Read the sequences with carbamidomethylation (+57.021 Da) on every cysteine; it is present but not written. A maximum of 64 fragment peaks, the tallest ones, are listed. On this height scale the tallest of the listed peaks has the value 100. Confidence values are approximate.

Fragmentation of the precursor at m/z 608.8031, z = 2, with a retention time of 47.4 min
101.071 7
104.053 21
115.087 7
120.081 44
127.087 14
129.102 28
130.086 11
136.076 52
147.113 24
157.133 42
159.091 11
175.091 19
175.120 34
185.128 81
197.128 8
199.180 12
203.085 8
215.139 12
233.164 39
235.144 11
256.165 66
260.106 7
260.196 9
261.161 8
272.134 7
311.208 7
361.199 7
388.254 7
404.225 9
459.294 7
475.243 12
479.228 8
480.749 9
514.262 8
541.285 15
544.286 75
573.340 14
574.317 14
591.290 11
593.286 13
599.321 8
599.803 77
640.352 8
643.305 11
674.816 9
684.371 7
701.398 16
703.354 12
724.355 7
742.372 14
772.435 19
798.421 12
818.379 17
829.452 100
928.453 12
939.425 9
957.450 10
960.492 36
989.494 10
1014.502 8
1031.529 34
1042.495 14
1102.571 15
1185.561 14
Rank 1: ELRDEVWNR
Confidence in the match: 0.90
PTMs: none
Calculated monoisotopic mass: 1215.5996 Da
Precursor error: -6.6 ppm
Share of listed intensity explained: 27%
Precursor neutral mass: 1215.592 Da
Peak annotations: 175.120 -> y1 | 475.243 -> y3 | 703.354 -> y5 | 818.379 -> y6 | 544.286 -> y8++ | 514.262 -> b4 | 643.305 -> b5 | 742.372 -> b6 | 928.453 -> b7 | 1042.495 -> b8 | 272.134 -> y2-NH3 | 957.450 -> y7-NH3 | 479.228 -> y7-NH3++ | 215.139 -> a2 | 1014.502 -> a8 | 599.803 -> p-H2O++ | 159.091 -> imm(W)
Apparently also in the isolation window: LAAMGAQNAQLK, charge 2, m/z 608.33; its peaks: 147.113 -> y1 | 185.128 -> b2 | 256.165 -> b3 | 260.196 -> y2 | 388.254 -> y3 | 459.294 -> y4 | 573.340 -> y5 | 701.398 -> y6 | 772.435 -> y7 | 829.452 -> y8 | 960.492 -> y9 | 1031.529 -> y10 | 1102.571 -> y11

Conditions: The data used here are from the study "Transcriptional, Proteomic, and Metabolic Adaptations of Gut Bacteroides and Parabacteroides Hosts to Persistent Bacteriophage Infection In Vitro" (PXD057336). The digest was prepared with trypsin. Tandem mass spectra were obtained on Orbitrap Exploris 480 by means of HCD fragmentation.